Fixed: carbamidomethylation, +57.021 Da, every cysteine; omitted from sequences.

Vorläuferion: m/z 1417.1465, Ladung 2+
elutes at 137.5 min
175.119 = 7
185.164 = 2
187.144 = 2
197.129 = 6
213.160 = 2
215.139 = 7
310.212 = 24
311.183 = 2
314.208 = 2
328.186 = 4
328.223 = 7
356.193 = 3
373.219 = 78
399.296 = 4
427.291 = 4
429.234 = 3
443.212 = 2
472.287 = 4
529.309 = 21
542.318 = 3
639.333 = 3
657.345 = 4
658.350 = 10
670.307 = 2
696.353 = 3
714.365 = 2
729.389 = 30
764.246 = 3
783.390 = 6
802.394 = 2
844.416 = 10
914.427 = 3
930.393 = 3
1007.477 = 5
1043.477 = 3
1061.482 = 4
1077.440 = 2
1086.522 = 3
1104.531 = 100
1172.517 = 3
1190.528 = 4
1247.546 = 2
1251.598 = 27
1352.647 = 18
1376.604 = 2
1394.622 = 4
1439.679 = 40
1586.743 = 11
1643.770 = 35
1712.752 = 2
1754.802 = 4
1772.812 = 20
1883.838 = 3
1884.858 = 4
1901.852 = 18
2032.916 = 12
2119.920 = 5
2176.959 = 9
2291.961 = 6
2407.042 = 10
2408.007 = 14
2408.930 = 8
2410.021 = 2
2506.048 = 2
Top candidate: ITLVDDGSMEEGFSTFPYDAEGVPTR
Assignment confidence: 99%
Other contenders: none
Share of listed intensity explained: 90%
Bond coverage: 22 of 25
Protein match: Peptide maturation (pmbA, O67719)
Protein positions: 269-294
Neutral mass: 2832.278 Da
Residues whose order the peaks leave open: I1-T2, S8-M9, P24-T25
Peak assignments:
mz,ion
175.119,y1
373.219,y3
472.287,y4
529.309,y5
658.350,y6
729.389,y7
844.416,y8
1007.477,y9
1104.531,y10
1251.598,y11
1352.647,y12
1439.679,y13
1586.743,y14
1643.770,y15
1772.812,y16
1901.852,y17
2119.920,y19
2176.959,y20
2291.961,y21
2506.048,y23
215.139,b2
328.223,b3
427.291,b4
542.318,b5
657.345,b6
714.365,b7
1061.482,b10
1190.528,b11
1247.546,b12
1394.622,b13
356.193,y3-NH3
1086.522,y10-H2O
1754.802,y16-H2O
1883.838,y17-H2O
197.129,b2-H2O
310.212,b3-H2O
639.333,b6-H2O
696.353,b7-H2O
783.390,b8-H2O
914.427,b9-H2O
1043.477,b10-H2O
1172.517,b11-H2O
1376.604,b13-H2O
187.144,a2
399.296,a4
185.164,int LV-CO
213.160,int LV
314.208,int TLV
328.186,int LVD
429.234,int TLVD
443.212,int LVDD

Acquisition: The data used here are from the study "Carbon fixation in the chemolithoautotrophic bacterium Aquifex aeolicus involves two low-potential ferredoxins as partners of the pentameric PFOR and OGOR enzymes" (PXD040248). Origin (species): Aquifex aeolicus. Experimental condition: strain: VF5; material: cells; medium: SME mineral medium with thiosulfate under H2/CO2; time: late exponential phase; extract: total protein extract (5% SDS), S-Trap digestion. The digestion used trypsin. Fragment spectra were generated by HCD and measured on Q Exactive.